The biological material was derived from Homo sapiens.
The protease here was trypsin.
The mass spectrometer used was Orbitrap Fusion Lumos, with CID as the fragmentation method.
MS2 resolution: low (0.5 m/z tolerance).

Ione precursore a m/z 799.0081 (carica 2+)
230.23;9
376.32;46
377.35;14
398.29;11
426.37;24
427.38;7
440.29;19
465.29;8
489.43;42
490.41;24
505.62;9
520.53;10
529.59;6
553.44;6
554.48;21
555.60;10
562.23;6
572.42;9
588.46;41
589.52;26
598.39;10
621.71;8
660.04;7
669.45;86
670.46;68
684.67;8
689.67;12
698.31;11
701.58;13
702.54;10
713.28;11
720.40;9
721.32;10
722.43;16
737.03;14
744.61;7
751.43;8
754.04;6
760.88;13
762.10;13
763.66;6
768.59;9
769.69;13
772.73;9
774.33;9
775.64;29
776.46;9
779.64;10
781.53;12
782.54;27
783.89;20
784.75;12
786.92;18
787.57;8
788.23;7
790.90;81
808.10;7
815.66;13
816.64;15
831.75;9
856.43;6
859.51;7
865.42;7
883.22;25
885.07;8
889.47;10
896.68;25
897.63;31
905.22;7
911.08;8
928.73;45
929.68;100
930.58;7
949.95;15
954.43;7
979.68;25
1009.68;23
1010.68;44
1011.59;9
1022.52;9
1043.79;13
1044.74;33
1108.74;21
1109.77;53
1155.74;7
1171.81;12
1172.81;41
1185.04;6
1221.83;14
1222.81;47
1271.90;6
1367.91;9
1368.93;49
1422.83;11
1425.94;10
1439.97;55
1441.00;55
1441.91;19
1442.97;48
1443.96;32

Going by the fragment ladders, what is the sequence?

The precursor, m/z 799.0081 with charge state 2+, has neutral mass 1596.002 Da.

Series: y; read from: C-terminus; start: water plus a proton (19.018):
y1 376.32: +357.30 = K(+229.16)
y2 489.43: +113.11 = L/I
y3 588.46: +99.03 = V
y4 701.58: +113.12 = L/I
y5 815.66: +114.08 = N
y6 928.73: +113.07 = L/I
y7 1043.79: +115.06 = D
y8 1171.81: +128.02 = Q
Final y -> MH+: 425.20 = a gap consistent with P + V, after taking off the terminal +229.16

b series | from N-terminus | start H+ (1.007):
b2 426.37: +425.36 = a gap consistent with P + V, after taking off the terminal +229.16
b3 554.48: +128.11 = Q
b4 669.45: +114.97 = D
b5 782.54: +113.09 = L/I
b6 896.68: +114.14 = N
b7 1009.68: +113.00 = L/I
b8 1108.74: +99.06 = V
b9 1221.83: +113.09 = L/I
From the last b ion up to MH+ less water: 357.17 = K(+229.16)

Result: [425.36 Da]QDLNLVLK[TMT6plex], incomplete where a mass is shown. Any L could be I.

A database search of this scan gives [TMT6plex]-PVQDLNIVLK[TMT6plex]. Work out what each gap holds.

The gap of 425.36 is [TMT6plex]-PV, calculated 425.284.
The whole peptide comes to 1596.002 Da, against 1596.002 measured.

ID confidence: confident, 99%
Interpreted peaks: y1 +K[TMT6plex] (376.32), y2 +L (489.43), y3 +V (588.46), y4 +I (701.58), y5 +N (815.66), y6 +L (928.73), y7 +D (1043.79), y8 +Q (1171.81), b2 +[TMT6plex]-PV (426.37), b3 +Q (554.48), b4 +D (669.45), b5 +L (782.54), b6 +N (896.68), b7 +I (1009.68), b8 +V (1108.74), b9 +L (1221.83), a2 (398.29), prec-NH3++ (790.90), y1 isotope (377.35), b2 isotope (427.38), b3 isotope (555.60)